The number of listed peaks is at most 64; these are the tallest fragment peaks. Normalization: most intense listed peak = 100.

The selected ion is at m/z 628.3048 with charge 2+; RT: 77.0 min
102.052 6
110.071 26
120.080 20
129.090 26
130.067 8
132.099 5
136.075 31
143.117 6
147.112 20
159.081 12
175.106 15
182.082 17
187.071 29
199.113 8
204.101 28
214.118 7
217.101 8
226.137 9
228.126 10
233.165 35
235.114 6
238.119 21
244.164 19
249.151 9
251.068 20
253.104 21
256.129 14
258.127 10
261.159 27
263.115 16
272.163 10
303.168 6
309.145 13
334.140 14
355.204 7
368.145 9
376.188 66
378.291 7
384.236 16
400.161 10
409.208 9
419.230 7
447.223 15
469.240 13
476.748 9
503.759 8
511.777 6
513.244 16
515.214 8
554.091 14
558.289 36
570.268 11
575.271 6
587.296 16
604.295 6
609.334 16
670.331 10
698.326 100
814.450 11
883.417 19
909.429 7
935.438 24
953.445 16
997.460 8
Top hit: HDFLGQPGTVNA
Reliability: very high
Mods: none | Formula: C55H82N16O18 | Precursor mass error: -3.4 ppm | Share of listed intensity explained: 43% | Bonds covered: 6 of 11 | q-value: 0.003 | Species: Heligmosomoides polygyrus
Peaks accounted for: [(204.101, "y2"), (303.168, "y3"), (558.289, "y6"), (400.161, "b3"), (513.244, "b4"), (570.268, "b5"), (698.326, "b6"), (953.445, "b9"), (187.071, "y2-NH3"), (935.438, "b9-H2O"), (575.271, "b11-NH3 2+"), (670.331, "a6"), (238.119, "int. PGT-H2O"), (256.129, "int. PGT"), (376.188, "int. DFL"), (469.240, "int. PGTVN"), (110.071, "immonium H"), (120.080, "immonium F")]

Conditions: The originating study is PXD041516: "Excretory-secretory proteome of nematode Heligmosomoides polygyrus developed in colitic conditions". The sample originates from Heligmosomoides polygyrus bakeri. Sample details: material: excretory-secretory products; time: L4 stage (6 days post infection). The digesting enzyme was trypsin. Instrument for these spectra: LTQ Orbitrap Elite.